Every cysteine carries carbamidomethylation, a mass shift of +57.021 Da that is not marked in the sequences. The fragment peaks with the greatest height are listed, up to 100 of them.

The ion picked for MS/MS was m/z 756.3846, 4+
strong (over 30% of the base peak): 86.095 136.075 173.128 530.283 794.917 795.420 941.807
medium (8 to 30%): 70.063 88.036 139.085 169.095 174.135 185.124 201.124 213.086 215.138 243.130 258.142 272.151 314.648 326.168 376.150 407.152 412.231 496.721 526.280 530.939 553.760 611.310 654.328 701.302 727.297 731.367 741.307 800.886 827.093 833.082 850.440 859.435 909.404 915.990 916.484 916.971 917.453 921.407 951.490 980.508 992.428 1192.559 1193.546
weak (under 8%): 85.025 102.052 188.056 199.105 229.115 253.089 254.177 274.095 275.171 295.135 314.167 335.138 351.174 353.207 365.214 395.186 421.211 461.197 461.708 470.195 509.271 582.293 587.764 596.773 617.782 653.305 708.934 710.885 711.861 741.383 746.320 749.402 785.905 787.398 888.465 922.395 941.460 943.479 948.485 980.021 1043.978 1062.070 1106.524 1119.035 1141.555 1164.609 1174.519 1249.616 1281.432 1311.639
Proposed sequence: SLPDLPYDYGALEPAISGEIMQLHHQK
Confidence in the match: 99%
Mods: none; Elemental formula: C136H208N34O42S; Calculated mass: 3021.4906 Da; Error: +6.2 ppm; Explained intensity: 52%; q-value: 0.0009; Protein match: Superoxide dismutase (L484_011225, W9RUJ9); Measured neutral mass: 3021.509 Da; Specificity: one end was not made by the enzyme; Order not shown by the fragments: S1-L2, P3-L5, P6-Y7, D8-Y9, P14-A15, S17-G18, E19-H24, Q26-K27
Matched peaks: Imm-L/I 86.095 | y14++ isotope 795.420 | y14++ 794.917 | a2 173.128 | Imm-Y 136.075 | y14+++ 530.283 | Imm-P 70.063 | y3 412.231 | y17++ 951.490 | b2 201.124 | y15++ 859.435 | internal-PYD 376.150 | y15-H2O++ 850.440 | internal-PD 213.086 | y22+++ 833.082 | y16++ isotope 916.484 | y11++ 654.328 | b11 1192.559 | y2-NH3 258.142 | y16++ 915.990 | b5 526.280 | y2 275.171 | y18++ 980.021 | y12++ 710.885 | y25+++ 941.460 | y14-H2O++ 785.905 | b11-H2O 1174.519 | y8-NH3++ 509.271 | b4-H2O 395.186 | y9++ 582.293 | y20++ 1119.035

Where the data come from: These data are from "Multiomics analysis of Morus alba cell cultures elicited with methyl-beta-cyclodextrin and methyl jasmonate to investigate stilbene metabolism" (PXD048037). The origin of the sample is Morus alba. The sample: material: suspension culture cells; extract: total protein, phenol extraction, tryptic digest. Protease used: trypsin. The peptide ions were fragmented by CID; the mass spectrometer was 6550 iFunnel Q-TOF LC/MS.